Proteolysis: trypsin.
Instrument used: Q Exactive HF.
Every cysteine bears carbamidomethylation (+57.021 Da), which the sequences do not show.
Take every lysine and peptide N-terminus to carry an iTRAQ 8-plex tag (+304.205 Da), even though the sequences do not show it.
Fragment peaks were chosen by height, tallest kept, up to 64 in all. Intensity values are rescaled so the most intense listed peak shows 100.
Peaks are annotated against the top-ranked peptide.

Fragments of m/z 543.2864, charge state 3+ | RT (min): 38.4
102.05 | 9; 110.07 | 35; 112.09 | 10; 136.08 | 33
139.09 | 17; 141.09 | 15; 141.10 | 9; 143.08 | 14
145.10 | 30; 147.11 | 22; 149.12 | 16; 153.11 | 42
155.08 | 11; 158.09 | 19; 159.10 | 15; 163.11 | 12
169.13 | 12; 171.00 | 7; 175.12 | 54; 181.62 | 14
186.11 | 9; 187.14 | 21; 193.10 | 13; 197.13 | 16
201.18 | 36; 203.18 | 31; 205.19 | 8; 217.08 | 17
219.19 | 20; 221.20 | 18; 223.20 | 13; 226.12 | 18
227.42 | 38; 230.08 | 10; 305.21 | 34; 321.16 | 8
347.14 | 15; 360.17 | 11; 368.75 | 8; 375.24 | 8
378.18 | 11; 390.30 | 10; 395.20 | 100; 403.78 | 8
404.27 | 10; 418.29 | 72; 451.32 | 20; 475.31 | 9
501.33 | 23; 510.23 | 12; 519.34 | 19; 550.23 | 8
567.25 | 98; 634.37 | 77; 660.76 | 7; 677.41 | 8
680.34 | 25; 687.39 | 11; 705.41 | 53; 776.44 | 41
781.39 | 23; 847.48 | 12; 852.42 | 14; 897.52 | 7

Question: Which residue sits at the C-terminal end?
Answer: Residue: arginine (R).

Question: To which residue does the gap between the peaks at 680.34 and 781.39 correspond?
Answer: For a gap of 101.05, the match is threonine (T), with residue mass 101.05.

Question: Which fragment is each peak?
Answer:
175.12 y1 +R
395.20 y3 +GY
510.23 y4 +D
567.25 y5 +G
680.34 y6 +L
781.39 y7 +T
852.42 y8 +A
418.29 b1 +L
519.34 b2 +T
634.37 b3 +N[Deamidated]
705.41 b4 +A
776.44 b5 +A
847.48 b6 +A
158.09 y1-NH3
321.16 y2-NH3
378.18 y3-NH3
550.23 y5-NH3
501.33 b2-H2O
687.39 b4-H2O
390.30 a1
143.08 internal AA
217.08 internal TN[Deamidated]
230.08 internal GDG
112.09 R-NH3 immonium
136.08 Y immonium

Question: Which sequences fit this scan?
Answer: LTN[Deamidated]AAATLGDGYR 99%

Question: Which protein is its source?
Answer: procollagen-proline 3-dioxygenase (P3H1, A0A452DXU4), residues 489 to 501.

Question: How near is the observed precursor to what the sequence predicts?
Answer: m/z calculated: 543.2913. Resulting error: -9.0 ppm.